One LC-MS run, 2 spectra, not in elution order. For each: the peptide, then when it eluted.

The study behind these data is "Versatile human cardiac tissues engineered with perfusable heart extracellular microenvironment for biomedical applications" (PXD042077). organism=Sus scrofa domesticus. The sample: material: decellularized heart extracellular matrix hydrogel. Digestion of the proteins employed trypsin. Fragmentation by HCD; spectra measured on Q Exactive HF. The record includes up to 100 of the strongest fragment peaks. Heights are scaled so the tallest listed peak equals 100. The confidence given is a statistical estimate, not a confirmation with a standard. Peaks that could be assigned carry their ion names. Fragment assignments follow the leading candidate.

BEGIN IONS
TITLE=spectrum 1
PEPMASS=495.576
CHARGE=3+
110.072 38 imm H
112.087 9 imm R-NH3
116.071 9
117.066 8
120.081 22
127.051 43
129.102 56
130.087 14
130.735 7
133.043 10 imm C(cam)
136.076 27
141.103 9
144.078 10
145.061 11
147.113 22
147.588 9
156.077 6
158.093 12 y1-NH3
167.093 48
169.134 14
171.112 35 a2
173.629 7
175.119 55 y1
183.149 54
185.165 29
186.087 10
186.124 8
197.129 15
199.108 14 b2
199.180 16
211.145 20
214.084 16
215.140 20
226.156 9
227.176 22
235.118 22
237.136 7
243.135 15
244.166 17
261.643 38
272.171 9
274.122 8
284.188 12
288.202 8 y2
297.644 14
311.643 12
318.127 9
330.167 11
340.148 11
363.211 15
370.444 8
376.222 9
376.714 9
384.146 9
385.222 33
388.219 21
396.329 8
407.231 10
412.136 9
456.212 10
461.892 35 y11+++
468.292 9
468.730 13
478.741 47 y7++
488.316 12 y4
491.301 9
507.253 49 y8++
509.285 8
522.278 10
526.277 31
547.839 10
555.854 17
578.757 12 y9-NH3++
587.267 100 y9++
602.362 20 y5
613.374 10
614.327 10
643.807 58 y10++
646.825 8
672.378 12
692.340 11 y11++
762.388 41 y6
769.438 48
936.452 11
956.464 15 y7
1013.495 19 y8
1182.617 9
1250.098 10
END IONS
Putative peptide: TPLC[Carbamidomethyl]GH[Carbamidomethyl]C[Carbamidomethyl]NSIIR
Probability correct: 90%
tR = 29.4 min

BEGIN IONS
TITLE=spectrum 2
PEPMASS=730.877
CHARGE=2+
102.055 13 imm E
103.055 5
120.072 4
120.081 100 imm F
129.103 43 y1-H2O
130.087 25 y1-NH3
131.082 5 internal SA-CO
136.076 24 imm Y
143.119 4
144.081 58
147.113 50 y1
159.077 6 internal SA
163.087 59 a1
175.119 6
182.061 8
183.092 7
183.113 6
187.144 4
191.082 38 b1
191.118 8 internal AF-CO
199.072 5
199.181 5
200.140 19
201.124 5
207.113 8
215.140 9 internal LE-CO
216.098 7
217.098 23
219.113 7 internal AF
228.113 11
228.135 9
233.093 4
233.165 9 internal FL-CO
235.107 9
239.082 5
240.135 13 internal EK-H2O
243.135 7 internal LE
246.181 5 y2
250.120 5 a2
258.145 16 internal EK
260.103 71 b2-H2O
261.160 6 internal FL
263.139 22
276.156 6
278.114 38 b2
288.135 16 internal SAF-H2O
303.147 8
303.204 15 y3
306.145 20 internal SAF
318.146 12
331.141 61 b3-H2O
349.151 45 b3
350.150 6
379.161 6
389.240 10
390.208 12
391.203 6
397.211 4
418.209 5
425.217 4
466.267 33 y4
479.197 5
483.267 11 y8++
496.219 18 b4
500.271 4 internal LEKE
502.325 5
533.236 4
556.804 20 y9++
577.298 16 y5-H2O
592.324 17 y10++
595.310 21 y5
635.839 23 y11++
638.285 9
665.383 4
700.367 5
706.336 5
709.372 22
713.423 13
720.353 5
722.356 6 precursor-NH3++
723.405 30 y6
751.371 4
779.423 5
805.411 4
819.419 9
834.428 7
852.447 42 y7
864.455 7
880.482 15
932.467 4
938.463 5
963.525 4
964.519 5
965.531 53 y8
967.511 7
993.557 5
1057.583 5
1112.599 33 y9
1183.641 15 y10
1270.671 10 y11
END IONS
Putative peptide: [Carbamyl]-FSAFLEKEYGVK
Probability correct: 90%
tR = 44.1 min